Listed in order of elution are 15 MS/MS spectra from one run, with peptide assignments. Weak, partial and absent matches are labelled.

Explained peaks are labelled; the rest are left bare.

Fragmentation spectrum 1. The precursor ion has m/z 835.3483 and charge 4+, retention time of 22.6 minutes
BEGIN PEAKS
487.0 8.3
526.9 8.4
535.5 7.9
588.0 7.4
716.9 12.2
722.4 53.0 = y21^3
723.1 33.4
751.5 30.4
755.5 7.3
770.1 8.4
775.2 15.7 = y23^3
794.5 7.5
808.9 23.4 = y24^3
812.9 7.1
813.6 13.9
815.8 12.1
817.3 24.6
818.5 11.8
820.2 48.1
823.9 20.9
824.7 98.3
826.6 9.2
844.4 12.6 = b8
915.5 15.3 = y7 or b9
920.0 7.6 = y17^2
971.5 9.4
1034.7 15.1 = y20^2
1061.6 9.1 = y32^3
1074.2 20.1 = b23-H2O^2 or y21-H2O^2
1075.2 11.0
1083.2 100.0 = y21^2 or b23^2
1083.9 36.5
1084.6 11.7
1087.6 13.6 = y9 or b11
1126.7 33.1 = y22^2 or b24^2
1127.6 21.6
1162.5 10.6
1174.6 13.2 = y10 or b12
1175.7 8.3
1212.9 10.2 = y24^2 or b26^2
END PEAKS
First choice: RSENANGDATASPGATAGENPASSGDWASHMQR with a calcium ion in place of two protons (+37.947 Da) (unlocalised)
Estimated confidence: 40%
Runners-up: nothing close

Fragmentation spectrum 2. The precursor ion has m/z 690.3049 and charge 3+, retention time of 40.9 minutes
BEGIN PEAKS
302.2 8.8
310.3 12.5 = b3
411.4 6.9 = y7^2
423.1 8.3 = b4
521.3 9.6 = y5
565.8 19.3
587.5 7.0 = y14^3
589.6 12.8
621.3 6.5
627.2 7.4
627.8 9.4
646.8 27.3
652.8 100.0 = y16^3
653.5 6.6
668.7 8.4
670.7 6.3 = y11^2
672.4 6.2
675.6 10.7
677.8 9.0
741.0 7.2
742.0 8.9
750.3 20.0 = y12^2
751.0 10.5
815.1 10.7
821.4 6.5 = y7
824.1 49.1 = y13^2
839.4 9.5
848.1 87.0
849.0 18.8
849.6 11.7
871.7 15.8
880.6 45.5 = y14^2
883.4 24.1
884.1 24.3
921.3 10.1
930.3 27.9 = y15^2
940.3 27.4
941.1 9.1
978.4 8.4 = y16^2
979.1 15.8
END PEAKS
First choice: IPVIFC(cam)C(cam)ENN(deam)HYGMGTR
Estimated confidence: 60%
Runners-up: IPVIFC(cam)C(cam)EN(deam)NHYGMGTR - 35%

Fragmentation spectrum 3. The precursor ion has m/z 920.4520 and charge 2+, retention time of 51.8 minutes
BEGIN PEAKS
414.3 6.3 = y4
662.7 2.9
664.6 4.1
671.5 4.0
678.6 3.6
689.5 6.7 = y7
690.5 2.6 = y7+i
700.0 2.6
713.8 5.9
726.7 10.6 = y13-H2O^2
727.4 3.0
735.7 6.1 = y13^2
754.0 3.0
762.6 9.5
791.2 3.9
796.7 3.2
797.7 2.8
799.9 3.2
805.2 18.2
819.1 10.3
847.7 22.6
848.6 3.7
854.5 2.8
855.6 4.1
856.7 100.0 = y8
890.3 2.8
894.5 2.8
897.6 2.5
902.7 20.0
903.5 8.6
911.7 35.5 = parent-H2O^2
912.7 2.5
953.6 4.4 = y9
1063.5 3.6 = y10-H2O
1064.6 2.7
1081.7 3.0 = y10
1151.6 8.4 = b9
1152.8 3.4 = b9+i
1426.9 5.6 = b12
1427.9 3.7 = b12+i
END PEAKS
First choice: IQEQFLQPEGFAPIGK plus a calcium ion in place of two protons (+37.947 Da), site not determined
Estimated confidence: 90%
Runners-up: nothing close

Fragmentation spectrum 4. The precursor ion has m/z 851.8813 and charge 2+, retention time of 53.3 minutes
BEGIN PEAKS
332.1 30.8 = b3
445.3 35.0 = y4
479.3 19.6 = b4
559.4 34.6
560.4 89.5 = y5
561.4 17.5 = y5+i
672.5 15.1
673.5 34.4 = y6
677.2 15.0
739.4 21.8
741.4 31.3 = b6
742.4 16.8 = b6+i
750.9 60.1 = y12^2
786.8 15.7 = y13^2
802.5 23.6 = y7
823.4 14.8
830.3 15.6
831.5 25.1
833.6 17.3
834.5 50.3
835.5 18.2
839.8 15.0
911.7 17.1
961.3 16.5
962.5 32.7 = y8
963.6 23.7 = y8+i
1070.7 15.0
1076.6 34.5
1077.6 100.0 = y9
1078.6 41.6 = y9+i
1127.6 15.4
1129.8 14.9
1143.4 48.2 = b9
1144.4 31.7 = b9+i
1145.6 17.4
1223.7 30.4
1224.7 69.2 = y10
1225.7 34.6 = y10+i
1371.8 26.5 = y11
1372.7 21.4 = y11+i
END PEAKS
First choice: MAEFFDC(cam)ELN(deam)GQLK
Estimated confidence: 90%
Runners-up: nothing close
Chemical formula: C74H111N17O25S2; Calculated monoisotopic mass: 1701.7378 Da

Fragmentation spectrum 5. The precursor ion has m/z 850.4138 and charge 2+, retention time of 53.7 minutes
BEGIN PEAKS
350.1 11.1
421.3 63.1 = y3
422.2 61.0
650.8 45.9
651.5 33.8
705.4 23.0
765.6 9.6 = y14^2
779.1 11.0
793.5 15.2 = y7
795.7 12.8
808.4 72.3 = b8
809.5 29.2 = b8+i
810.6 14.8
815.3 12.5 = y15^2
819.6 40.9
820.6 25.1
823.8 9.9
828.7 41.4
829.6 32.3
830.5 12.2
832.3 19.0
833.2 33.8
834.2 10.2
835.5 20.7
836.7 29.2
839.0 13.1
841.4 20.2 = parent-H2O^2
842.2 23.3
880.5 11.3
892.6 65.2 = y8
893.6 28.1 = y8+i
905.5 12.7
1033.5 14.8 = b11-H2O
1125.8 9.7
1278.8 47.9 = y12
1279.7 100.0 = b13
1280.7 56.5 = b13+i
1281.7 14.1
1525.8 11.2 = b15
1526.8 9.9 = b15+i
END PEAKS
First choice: AVNDGITDVSGLDFVR + a sodium ion in place of a proton (+21.982 Da) (site open)
Estimated confidence: 40%
Runners-up: nothing close

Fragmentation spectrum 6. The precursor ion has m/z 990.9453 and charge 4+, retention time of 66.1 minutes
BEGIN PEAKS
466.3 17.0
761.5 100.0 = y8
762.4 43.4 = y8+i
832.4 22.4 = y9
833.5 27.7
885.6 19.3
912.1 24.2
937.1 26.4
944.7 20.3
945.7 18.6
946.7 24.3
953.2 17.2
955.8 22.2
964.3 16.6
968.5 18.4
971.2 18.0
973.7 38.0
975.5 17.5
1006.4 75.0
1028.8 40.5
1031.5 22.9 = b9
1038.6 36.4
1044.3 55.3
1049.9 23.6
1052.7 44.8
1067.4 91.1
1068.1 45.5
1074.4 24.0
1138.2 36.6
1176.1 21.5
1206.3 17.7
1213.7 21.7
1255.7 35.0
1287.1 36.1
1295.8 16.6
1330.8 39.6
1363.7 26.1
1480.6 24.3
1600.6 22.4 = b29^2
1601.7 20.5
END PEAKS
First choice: FHDLVSNSMPWPPGTAPVSC(cam)EEM(ox)MLQGLAPGTC(cam)GGGR picked at isotope +1
Estimated confidence: 25%
Runners-up: FHDLVSNSM(ox)PWPPGTAPVSC(cam)EEMMLQ(deam)GLAPGTC(cam)GGGR - 15%; FHDLVSNSMPWPPGTAPVSC(cam)EEMM(ox)LQ(deam)GLAPGTC(cam)GGGR - 5%; FHDLVSNSMPWPPGTAPVSC(cam)EEM(ox)MLQ(deam)GLAPGTC(cam)GGGR - 5%

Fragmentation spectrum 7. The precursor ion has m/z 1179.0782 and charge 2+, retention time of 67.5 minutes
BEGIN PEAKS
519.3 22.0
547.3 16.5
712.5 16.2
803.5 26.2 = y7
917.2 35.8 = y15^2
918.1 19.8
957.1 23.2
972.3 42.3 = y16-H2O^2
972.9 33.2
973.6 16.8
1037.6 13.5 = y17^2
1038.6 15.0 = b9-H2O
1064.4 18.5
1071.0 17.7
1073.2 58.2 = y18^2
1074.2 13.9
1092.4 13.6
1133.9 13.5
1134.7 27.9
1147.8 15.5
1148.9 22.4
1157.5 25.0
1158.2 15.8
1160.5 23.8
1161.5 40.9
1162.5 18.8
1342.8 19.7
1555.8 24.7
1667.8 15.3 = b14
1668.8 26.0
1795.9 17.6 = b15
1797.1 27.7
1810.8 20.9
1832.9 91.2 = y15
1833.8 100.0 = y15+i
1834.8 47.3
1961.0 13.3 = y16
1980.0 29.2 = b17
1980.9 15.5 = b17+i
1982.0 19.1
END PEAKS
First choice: VLAIQPC(cam)NC(cam)ETFVLQLAC(cam)AK with a sodium ion in place of a proton (+21.982 Da); the site is not settled
Estimated confidence: 40%
Runners-up: nothing close

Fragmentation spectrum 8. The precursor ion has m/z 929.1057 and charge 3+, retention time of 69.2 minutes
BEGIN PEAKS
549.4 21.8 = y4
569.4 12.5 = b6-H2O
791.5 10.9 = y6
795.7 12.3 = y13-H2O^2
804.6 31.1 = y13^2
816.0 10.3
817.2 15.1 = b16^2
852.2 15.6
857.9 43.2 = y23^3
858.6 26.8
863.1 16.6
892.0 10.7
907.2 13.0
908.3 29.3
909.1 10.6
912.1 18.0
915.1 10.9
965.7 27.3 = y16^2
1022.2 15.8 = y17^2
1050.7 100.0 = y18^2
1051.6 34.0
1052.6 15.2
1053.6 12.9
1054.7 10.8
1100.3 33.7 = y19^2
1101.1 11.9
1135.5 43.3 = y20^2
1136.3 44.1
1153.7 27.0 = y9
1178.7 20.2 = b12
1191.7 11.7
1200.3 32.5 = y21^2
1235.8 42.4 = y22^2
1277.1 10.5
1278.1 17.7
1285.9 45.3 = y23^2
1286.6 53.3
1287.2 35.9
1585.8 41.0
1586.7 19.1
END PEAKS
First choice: TITAEAVGLDNAPGHYTNFLEWMGR with a sodium ion in place of a proton (+21.982 Da); the site is not settled
Estimated confidence: 90%
Runners-up: nothing close

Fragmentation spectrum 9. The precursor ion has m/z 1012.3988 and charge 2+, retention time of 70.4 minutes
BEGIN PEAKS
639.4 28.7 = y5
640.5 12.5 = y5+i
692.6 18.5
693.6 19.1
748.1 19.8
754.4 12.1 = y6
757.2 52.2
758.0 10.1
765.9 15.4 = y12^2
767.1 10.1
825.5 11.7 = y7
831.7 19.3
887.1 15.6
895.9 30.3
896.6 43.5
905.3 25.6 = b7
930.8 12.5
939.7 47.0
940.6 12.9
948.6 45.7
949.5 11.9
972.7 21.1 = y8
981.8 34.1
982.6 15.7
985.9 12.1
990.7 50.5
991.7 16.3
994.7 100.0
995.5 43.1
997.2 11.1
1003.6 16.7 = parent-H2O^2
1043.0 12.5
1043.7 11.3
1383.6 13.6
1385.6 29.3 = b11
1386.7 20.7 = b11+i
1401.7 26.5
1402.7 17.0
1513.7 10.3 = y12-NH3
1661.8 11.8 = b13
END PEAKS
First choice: TNYDEPFFFADFEESK, carrying a calcium ion in place of two protons (+37.947 Da) at an undetermined site
Estimated confidence: 90%
Runners-up: nothing close

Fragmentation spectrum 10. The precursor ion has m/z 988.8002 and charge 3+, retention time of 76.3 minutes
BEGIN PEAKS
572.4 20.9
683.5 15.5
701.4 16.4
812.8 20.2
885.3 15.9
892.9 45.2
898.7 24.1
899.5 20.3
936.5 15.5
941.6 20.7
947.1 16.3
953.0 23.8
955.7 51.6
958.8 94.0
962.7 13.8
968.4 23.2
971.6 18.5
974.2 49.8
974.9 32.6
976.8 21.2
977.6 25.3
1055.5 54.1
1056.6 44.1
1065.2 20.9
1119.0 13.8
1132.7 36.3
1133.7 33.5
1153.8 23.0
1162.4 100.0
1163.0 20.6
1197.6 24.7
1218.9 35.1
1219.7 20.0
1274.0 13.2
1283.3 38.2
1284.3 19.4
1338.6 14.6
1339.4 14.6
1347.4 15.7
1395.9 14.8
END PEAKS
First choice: no reliable match

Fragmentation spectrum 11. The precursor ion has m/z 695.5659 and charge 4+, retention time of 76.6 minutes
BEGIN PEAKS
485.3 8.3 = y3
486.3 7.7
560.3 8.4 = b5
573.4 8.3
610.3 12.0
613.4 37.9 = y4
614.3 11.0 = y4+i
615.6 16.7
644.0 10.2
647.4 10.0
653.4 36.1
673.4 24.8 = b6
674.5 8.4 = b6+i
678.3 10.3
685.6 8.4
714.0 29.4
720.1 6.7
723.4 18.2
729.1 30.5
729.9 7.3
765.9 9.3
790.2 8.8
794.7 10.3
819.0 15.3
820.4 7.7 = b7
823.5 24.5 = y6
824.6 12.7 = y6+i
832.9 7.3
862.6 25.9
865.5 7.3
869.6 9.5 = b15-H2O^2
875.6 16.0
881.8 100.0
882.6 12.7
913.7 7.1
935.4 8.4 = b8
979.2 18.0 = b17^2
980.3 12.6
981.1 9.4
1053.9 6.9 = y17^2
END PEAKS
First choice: HGMSFLFDEQMPSPLSNPLQFYR with a potassium ion in place of a proton (+37.956 Da) (unlocalised)
Estimated confidence: 40%
Runners-up: nothing close

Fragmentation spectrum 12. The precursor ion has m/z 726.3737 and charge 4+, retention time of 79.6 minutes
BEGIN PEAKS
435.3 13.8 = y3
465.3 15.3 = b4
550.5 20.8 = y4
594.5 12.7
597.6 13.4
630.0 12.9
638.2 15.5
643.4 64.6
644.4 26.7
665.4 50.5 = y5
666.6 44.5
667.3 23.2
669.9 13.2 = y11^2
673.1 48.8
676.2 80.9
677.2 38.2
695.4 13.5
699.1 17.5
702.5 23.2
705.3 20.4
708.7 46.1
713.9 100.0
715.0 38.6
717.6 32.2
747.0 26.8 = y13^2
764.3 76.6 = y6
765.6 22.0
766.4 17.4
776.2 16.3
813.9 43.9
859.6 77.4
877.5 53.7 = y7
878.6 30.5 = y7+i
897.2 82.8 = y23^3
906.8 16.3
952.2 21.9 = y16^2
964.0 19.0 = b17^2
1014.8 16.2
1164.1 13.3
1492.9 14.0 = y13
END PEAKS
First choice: TIIHLLPLVEQDPGTNM(ox)VLVDDIFR, carrying a calcium ion in place of two protons (+37.947 Da) at an undetermined site
Estimated confidence: 40%
Runners-up: nothing close

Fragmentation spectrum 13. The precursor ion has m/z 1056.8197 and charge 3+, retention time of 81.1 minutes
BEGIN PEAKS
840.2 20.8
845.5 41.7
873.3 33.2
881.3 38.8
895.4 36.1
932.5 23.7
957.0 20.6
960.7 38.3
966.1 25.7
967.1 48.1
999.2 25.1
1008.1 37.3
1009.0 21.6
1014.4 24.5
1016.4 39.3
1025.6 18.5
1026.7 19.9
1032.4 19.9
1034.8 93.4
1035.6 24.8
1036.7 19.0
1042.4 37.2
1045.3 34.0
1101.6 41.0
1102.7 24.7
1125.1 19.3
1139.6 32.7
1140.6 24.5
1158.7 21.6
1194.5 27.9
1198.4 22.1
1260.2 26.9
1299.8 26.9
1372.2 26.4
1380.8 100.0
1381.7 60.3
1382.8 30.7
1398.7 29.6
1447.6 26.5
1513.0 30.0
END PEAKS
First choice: no reliable match

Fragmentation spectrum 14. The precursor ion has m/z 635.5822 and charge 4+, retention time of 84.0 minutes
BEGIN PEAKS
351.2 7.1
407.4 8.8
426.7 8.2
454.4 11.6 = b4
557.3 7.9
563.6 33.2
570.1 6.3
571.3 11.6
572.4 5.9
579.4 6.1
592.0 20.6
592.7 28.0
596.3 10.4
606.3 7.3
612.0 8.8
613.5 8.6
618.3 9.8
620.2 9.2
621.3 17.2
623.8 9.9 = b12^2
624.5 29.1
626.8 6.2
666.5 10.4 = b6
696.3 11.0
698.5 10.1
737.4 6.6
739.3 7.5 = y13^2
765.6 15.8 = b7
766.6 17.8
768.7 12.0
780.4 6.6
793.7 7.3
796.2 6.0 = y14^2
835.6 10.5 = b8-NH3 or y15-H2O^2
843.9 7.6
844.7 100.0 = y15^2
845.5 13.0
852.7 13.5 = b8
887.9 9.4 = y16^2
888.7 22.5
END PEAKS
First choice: KLLVPDVSPLSPTAESLLSMFEK with a calcium ion in place of two protons (+37.947 Da); the site is not settled
Estimated confidence: 40%
Runners-up: nothing close

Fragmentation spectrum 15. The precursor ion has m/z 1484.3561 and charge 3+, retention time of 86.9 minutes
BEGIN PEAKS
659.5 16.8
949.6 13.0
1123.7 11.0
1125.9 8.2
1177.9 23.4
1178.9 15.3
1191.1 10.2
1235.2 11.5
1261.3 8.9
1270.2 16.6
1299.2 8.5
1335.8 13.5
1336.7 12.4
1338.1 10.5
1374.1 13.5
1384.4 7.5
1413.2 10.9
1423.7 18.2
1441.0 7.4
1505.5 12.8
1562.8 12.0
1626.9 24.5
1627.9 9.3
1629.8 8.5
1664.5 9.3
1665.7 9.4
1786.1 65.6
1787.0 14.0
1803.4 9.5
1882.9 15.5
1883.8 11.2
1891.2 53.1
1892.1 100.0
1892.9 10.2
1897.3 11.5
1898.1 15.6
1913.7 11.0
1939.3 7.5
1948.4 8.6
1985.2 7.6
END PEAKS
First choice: no peptide assigned

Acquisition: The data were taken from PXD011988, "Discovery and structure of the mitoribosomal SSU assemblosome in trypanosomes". Biological source: Trypanosoma brucei brucei TREU927. Experimental condition: strain: TREU927; material: affinity-purified mitoribosomal small subunit assembly intermediate. The digesting enzyme was trypsin. Analysis was carried out on LTQ Orbitrap Elite. Low-resolution MS/MS; allow 0.5 m/z on fragment masses.